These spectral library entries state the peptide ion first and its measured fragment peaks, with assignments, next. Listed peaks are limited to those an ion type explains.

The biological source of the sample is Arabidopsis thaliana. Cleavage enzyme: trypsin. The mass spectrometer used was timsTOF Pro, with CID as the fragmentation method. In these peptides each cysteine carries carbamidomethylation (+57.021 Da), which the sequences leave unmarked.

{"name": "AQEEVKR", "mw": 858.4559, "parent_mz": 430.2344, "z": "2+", "mz": [257.1604,303.2168,330.6940,402.2877,513.3216,514.3071,531.3279,642.3638,643.3571,660.3743,770.4228,771.4067,788.4316], "I": [1.7,4.5,4.7,12.4,4.8,3.0,30.4,3.6,4.8,100.0,34.3,6.5,2.7], "ion": ["y4-18^2","y2","y5^2","y3","y4-18","y4-17","y4","y5-18","y5-17","y5","y6-18","y6-17","y6"]}
Estimated probability: 99%